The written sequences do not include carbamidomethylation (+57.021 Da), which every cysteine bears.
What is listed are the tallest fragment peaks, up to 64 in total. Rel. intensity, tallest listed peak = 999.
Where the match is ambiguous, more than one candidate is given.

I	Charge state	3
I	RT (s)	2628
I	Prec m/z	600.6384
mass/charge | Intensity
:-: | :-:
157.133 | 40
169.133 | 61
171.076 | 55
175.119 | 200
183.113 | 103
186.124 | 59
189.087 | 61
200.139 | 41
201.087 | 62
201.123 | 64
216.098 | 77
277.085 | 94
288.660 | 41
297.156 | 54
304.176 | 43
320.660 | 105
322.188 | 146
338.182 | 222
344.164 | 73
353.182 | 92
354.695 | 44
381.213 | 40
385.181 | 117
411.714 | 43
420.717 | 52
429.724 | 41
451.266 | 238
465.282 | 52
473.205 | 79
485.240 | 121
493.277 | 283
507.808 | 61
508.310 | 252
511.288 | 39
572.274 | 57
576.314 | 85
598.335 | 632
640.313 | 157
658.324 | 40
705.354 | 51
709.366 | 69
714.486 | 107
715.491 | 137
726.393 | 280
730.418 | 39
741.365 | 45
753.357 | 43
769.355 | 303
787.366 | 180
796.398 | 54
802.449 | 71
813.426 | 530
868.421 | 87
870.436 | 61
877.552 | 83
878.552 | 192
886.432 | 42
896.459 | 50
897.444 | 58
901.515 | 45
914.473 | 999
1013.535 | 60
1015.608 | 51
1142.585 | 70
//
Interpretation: EGKPVM(ox)EVTSQFLYR, high
PTMs: oxidation on M6; Formula: C80H126N20O25S; Theoretical neutral mass: 1798.8924 Da; Cleavages seen: 10 of 14
Ion assignments: 171.076 (int. TS-18), 175.119 (y1), 183.113 (int. VT-18), 186.124 (int. GK), 189.087 (int. TS), 201.123 (int. VT), 216.098 (int. SQ), 277.085 (int. M(ox)E), 297.156 (b3-18), 320.660 (b6-18^2), 338.182 (y2), 344.164 (int. PVM(ox)), 385.181 (b7-18^2), 451.266 (y3), 473.205 (int. PVM(ox)E), 485.240 (b9-18^2), 493.277 (b5-18), 511.288 (b5), 572.274 (int. PVM(ox)EV), 598.335 (y4), 640.313 (b6-18), 658.324 (b6), 709.366 (y5-17), 726.393 (y5), 769.355 (b7-18), 787.366 (b7), 796.398 (y6-17), 813.426 (y6), 868.421 (b8-18), 886.432 (b8), 896.459 (y7-18), 897.444 (y7-17), 914.473 (y7), 1013.535 (y8), 1142.585 (y9)

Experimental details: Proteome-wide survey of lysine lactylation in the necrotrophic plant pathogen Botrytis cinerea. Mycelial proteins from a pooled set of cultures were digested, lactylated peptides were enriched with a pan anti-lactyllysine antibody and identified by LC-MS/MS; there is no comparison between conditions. Recorded for this sample: organism: Botrytis cinerea; strain: B05.10; material: mycelium; genotype: wild type; medium: YEPD; extract: anti-lactyllysine enriched tryptic peptides. Digestion enzyme: trypsin. MS instrument: Q Exactive HF | fragmentation: HCD.